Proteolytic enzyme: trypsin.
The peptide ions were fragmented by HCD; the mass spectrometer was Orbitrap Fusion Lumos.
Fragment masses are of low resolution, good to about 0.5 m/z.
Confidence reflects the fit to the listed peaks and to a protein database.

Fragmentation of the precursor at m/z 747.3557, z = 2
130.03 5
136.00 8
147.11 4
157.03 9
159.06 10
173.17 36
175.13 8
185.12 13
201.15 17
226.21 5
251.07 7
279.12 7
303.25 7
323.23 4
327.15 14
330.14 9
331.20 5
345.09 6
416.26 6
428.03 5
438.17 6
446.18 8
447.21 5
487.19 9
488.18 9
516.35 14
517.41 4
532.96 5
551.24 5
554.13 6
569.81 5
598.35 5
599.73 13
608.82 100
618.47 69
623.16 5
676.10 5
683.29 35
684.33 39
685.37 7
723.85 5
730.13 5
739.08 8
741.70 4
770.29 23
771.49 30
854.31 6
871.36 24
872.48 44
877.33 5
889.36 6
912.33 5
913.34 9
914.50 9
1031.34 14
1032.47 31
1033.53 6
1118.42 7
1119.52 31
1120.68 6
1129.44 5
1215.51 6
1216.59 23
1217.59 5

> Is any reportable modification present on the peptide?
Modified: yes (carbamidomethylation on C5).

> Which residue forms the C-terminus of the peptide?
The residue is arginine (R).

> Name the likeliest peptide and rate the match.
{"YDPSC[Carbamidomethyl]TSPVALQR": "firm"}

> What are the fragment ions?
157.03 is y(1)-H2O+ | 175.13 is y(1)+ | 251.07 is a(2)+ | 279.12 is b(2)+ | 416.26 is y(3)+ | 487.19 is y(4)+ | 516.35 is y(9)++ | 623.16 is b(5)+ | 683.29 is y(6)+ | 770.29 is y(7)+ | 854.31 is y(8)-NH3+ | 871.36 is y(8)+ | 1031.34 is y(9)+ | 1118.42 is y(10)+ | 1215.51 is y(11)+

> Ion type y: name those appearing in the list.
y1, y3, y4, y6, y7, y8, y9, y10 and y11.

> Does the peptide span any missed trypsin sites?
No site was missed.

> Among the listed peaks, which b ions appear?
b2 and b5.